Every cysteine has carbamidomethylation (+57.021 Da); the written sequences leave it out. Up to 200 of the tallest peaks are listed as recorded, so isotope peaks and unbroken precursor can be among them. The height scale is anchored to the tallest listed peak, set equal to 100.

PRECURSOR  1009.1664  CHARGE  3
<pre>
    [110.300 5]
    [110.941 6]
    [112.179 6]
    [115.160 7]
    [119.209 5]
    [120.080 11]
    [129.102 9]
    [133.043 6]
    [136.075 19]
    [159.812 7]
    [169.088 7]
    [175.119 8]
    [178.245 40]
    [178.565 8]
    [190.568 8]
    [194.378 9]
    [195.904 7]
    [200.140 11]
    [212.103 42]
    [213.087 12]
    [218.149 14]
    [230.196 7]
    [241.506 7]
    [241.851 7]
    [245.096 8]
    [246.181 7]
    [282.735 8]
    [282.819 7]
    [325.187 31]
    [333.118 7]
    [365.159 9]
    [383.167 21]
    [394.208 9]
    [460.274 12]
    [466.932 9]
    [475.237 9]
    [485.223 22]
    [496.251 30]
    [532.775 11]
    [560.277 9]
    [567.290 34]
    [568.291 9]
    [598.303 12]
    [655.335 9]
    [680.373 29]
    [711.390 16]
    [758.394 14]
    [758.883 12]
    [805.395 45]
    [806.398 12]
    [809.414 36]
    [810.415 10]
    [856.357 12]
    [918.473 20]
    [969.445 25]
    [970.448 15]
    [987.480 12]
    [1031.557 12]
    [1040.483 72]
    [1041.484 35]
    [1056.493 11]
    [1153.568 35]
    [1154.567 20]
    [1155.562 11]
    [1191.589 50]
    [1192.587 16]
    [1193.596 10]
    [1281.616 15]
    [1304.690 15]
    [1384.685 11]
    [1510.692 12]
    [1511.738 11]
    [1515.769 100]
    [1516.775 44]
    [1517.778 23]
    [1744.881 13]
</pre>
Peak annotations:
y_2 +AK	218.149
y_4 +IE	460.274
y_7 +SEE	805.395
y_8 +I	918.473
y_9 +L	1031.557
y_10 +C	1191.589
y_11 +I	1304.690
y_13 +PN	1515.769
y_13++	758.394
y_15 +TQ	1744.881
b_4	383.167
b_5 +I	496.251
b_6 +A	567.290
b_7 +L	680.373
b_8 +E	809.414
b_9 +C	969.445
b_9++	485.223
b_10 +A	1040.483
b_11 +L	1153.568
b_12 +Q	1281.616
y_1-H2O	129.102
y_2-H2O	200.140
b_4-H2O	365.159
int. PN	212.103
int. PNI	325.187
int. PNICL	598.303
int. PNICLI	711.390
imm C(cam)	133.043
b_6 M+1	568.291
y_7 M+1	806.398
b_8 M+1	810.415
b_9 M+1	970.448
b_10 M+1	1041.484
b_11 M+1	1154.567
b_11 M+2	1155.562
y_10 M+1	1192.587
y_10 M+2	1193.596
y_13 M+1	1516.775
y_13 M+2	1517.778
Matches:
1. SASHIALECALQTQPNICLISEEIEAK: 99%
Modified residues: only the fixed ones | Chemical formula: C128H213N35O45S2 | Calculated monoisotopic mass: 3024.4896 Da | Mass error: -4.0 ppm | Bonds covered: 17 of 26 | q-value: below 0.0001 | From protein: Pyrophosphate--fructose 6-phosphate 1-phosphotransferase (pfp, A0A2M8TLD3) | Position in protein: 249-275 | Taxon: Prevotella intermedia

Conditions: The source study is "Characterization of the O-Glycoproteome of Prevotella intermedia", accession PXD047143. This one is from Prevotella intermedia ATCC 25611 = DSM 20706. For digestion, trypsin was used. The peptides were measured on Orbitrap Fusion Lumos.